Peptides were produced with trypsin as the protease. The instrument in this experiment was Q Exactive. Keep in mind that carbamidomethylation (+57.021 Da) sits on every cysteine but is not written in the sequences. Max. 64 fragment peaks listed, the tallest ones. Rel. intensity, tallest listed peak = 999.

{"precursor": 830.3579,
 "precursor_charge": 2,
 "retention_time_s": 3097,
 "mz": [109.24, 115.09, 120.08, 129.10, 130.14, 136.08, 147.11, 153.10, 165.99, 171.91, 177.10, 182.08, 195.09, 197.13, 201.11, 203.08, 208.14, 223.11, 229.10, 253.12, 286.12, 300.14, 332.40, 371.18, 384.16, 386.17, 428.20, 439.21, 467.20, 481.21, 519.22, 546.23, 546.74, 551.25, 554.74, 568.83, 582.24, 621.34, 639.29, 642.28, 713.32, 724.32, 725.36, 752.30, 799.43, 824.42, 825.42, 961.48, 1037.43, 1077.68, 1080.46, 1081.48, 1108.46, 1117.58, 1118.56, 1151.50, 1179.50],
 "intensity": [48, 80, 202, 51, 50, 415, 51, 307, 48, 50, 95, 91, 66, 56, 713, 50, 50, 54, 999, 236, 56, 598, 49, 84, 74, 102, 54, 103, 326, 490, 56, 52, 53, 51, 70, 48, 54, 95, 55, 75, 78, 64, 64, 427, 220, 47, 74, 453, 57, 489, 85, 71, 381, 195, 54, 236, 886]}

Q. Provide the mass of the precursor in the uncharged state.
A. Evaluating 2 × (m/z − 1.00728) gives 1658.701 Da.

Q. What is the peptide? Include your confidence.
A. ANSGHPGMPMGAAPMAY - very strong

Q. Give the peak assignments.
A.
136.08: imm. Y
182.08: y1
253.12: y2
286.12: PGM internal
300.14: APM internal
371.18: AAPM internal
384.16: y3
428.20: PMGAA internal
439.21: a5
467.20: b5
481.21: y4
519.22: b11++
546.23: b12-NH3++
554.74: b12++
724.32: a8
752.30: b8
1037.43: b11
1108.46: b12
1151.50: a13
1179.50: b13

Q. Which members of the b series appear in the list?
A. b5, b8, b11, b12 and b13.

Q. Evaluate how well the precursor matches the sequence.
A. The m/z calculates to 830.3575, so the error is +0.5 ppm.

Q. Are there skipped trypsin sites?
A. None were missed.

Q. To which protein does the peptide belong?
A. Transketolase (BKP66_00305, A0AAP7N8B4), residues 23 to 39; it is shared, with other genes numbering 1.